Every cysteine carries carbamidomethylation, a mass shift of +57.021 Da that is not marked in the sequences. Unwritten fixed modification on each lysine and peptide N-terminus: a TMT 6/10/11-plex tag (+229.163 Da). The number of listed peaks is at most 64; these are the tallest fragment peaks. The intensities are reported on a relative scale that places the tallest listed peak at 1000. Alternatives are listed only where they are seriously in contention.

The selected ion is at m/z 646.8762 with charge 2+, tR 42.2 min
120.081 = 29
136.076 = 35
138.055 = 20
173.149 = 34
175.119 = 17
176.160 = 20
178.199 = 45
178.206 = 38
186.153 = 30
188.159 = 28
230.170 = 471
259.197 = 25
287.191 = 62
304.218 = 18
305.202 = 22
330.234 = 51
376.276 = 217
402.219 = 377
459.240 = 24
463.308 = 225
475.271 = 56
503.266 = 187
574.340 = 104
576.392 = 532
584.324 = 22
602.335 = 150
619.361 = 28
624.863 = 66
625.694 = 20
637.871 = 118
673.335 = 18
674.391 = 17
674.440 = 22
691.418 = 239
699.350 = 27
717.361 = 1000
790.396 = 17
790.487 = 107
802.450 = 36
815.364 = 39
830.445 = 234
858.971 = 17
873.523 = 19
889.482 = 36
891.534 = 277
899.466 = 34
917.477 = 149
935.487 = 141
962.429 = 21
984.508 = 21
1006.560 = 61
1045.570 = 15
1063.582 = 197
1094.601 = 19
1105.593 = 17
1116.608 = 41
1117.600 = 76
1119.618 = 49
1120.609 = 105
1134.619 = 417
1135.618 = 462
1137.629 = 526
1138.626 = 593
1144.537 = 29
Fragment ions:
376.276 y1
463.308 y2
576.392 y3
691.418 y4
790.487 y5
891.534 y6
1006.560 y7
287.191 b1
402.219 b2
503.266 b3
602.335 b4
717.361 b5
830.445 b6
917.477 b7
674.391 y4-17
873.523 y6-18
584.324 b4-18
699.350 b5-18
899.466 b7-18
259.197 a1
475.271 a3
574.340 a4
802.450 a6
889.482 a7
637.871 precursor-18(2+)
230.170 intact tag
Candidate: GDTVDLSK
ID confidence: very strong
Runners-up: nothing close
PTMs: only the fixed ones | Error: -0.8 ppm | Share of listed intensity explained: 59% | Bonds covered: 7 of 7 | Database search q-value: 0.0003 | Precursor neutral mass: 1291.738 Da | Order taken from the database: none

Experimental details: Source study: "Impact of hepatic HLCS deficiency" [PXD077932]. The specimen is from Mus musculus. Proteins were cut into peptides with trypsin. Instrument: Orbitrap Fusion Lumos (fragmentation by HCD).